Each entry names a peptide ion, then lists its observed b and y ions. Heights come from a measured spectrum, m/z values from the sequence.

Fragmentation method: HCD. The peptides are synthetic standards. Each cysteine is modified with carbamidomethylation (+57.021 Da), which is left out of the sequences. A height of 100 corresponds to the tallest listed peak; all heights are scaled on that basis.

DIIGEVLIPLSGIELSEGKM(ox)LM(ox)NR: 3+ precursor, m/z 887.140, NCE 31
175.119 3 y1;
229.118 41 b2;
289.162 1 y2;
342.202 17 b3;
399.224 33 b4;
436.197 2 y3;
528.266 15 b5;
549.281 2 y4;
627.335 17 b6;
670.321 1 y11²⁺;
696.317 2 y5;
726.863 1 y12²⁺;
740.419 11 b7;
755.374 2 y13²⁺;
798.890 7 y14²⁺;
824.412 1 y6;
853.503 2 b8;
855.432 2 y15²⁺;
881.433 6 y7;
903.958 100 y16²⁺;
960.500 29 y17²⁺;
1010.476 2 y8;
1017.042 19 y18²⁺;
1066.576 10 y19²⁺;
1097.508 6 y9;
1131.098 3 y20²⁺;
1159.608 11 y21²⁺;
1210.592 3 y10;
1216.150 1 y22²⁺;
1339.634 5 y11;
1509.740 2 y13;
1596.772 1 y14;
1806.909 6 y16

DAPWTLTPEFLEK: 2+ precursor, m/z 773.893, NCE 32
147.113 9 y1;
276.155 9 y2;
536.308 22 y4;
571.251 10 b5;
680.861 17 y11²⁺;
762.403 92 y6;
863.451 61 y7;
976.535 44 y8;
1077.583 100 y9;
1263.662 28 y10

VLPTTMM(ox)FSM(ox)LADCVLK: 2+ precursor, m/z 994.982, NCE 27
147.113 5 y1;
260.197 6 y2;
519.296 7 y4;
634.323 8 y5;
705.360 8 y6;
888.906 100 y15²⁺;
1052.511 8 y9;
1199.580 10 y10;
1346.615 8 y11

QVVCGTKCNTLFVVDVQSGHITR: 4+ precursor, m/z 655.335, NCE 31
175.119 11 y1;
228.134 43 b2;
263.658 7 y4²⁺;
276.167 19 y2;
292.169 3 y5²⁺;
327.203 21 b3;
335.685 9 y6²⁺;
389.251 19 y3;
399.714 12 y7²⁺;
449.249 45 y8²⁺;
453.246 3 y12³⁺;
506.762 45 y9²⁺;
526.310 15 y4;
544.255 5 b5;
556.296 95 y10²⁺;
574.763 4 b10²⁺;
583.331 35 y5;
605.831 60 y11²⁺;
631.305 11 b11²⁺;
645.302 4 b6;
670.363 98 y6;
679.365 86 y12²⁺;
711.369 13 y19³⁺;
735.907 14 y13²⁺;
764.712 16 y20³⁺;
786.431 5 y14²⁺;
797.735 23 y21³⁺;
798.422 100 y7;
897.490 34 y8;
923.467 5 y16²⁺;
1012.517 63 y9;
1111.585 44 y10;
1210.654 11 y11;
1357.722 7 y12

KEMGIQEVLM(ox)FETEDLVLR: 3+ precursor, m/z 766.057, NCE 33
175.119 24 y1;
258.145 16 b2;
288.203 14 y2;
387.271 16 y3;
408.700 11 b7²⁺;
446.207 8 b4;
458.234 11 b8²⁺;
500.355 29 y4;
559.291 21 b5;
588.294 6 b10²⁺;
615.382 31 y5;
687.349 13 b6;
744.425 37 y6;
816.392 39 b7;
845.473 100 y7;
915.460 59 b8;
974.515 57 y8;
1028.544 30 b9;
1121.584 75 y9;
1175.580 19 b10;
1268.619 16 y10;
1381.703 7 y11

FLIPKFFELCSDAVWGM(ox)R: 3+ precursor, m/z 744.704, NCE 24
175.119 3 y1;
261.160 100 b2;
283.131 3 y4²⁺;
322.154 4 y2;
332.665 5 y5²⁺;
368.184 2 y6²⁺;
374.244 33 b3;
379.176 38 y3;
469.213 3 y8²⁺;
511.789 5 b8²⁺;
549.229 12 y9²⁺;
565.255 96 y4;
568.331 3 b9²⁺;
605.771 4 y10²⁺;
648.346 5 b10²⁺;
664.324 34 y5;
691.862 2 b11²⁺;
735.361 26 y6;
749.376 19 b12²⁺;
784.895 19 b13²⁺;
834.429 5 b14²⁺;
850.388 21 y7;
881.408 3 y14²⁺;
893.528 4 b7;
927.468 3 b15²⁺;
929.934 90 y15²⁺;
937.420 41 y8;
986.476 31 y16²⁺;
1022.571 16 b8;
1097.450 15 y9;
1135.655 13 b9;
1210.534 2 y10;
1568.782 2 b13

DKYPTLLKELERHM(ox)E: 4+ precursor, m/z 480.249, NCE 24
148.060 10 y1;
244.129 14 b2;
294.632 7 y4²⁺;
295.096 9 y2;
303.150 3 b5²⁺;
363.178 2 y8³⁺;
400.873 8 y9³⁺;
407.193 9 b3;
415.695 3 y6²⁺;
438.568 4 y10³⁺;
472.250 7 y11³⁺;
504.245 3 b4;
504.601 45 y12³⁺;
541.967 23 b13³⁺;
544.264 26 y8²⁺;
558.956 100 y13³⁺;
588.256 2 y4;
590.978 7 b14³⁺;
600.806 30 y9²⁺;
601.654 4 y14³⁺;
605.293 15 b5;
657.348 15 y10²⁺;
665.866 2 b11²⁺;
707.872 7 y11²⁺;
718.377 8 b6;
756.398 7 y12²⁺

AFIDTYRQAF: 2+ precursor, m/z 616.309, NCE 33
166.086 23 y1;
219.113 94 b2;
237.123 7 y2;
332.197 5 b3;
365.182 2 y3;
393.201 2 y6²⁺;
434.222 1 b7²⁺;
447.224 4 b4;
498.251 3 b8²⁺;
507.256 1 y8²⁺;
521.283 13 y4;
533.769 1 b9²⁺;
548.271 1 b5;
684.346 20 y5;
785.394 51 y6;
867.436 6 b7;
900.421 100 y7;
995.495 8 b8;
1013.505 58 y8;
1066.532 4 b9;
1160.573 2 y9

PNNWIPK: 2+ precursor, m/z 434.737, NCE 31
147.113 15 y1;
212.103 14 b2;
244.166 100 y2;
326.146 22 b3;
329.190 1 y5²⁺;
357.250 6 y3;
386.211 1 y6²⁺;
512.225 32 b4;
543.329 3 y4;
625.309 9 b5;
657.372 8 y5;
722.362 1 b6;
771.415 21 y6

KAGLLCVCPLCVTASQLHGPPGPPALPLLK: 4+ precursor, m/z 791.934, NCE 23
147.113 13 y1;
200.139 5 b2;
260.197 5 y2;
370.245 4 b4;
451.733 7 b8²⁺;
470.334 10 y4;
483.329 6 b5;
500.259 15 b9²⁺;
550.347 5 y11²⁺;
556.801 12 b10²⁺;
636.817 15 b11²⁺;
643.360 9 b6;
647.388 4 y13²⁺;
685.047 6 y20³⁺;
742.428 16 b7;
751.508 11 y7;
755.093 26 y22³⁺;
772.393 8 b14²⁺;
808.436 7 y23³⁺;
811.475 25 y16²⁺;
846.993 28 y17²⁺;
848.560 4 y8;
897.517 100 y18²⁺;
899.134 4 b26³⁺;
902.459 38 b8;
947.051 56 y19²⁺;
1027.067 57 y20²⁺;
1082.047 6 b20²⁺;
1099.687 9 y11;
1112.595 15 b10;
1132.135 19 y22²⁺;
1156.709 8 y12;
1159.084 5 b22²⁺;
1212.151 4 y23²⁺;
1293.768 4 y13

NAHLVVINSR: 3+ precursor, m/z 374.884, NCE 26
175.119 14 y1;
188.601 1 y3²⁺;
245.143 4 y4²⁺;
262.151 12 y2;
268.153 1 b5²⁺;
294.677 1 y5²⁺;
323.146 21 b3;
376.194 100 y3;
436.230 36 b4;
469.283 2 y8²⁺;
474.767 1 b9²⁺;
489.278 61 y4;
504.801 1 y9²⁺;
535.299 53 b5;
588.346 18 y5;
634.367 28 b6;
687.415 5 y6;
800.499 5 y7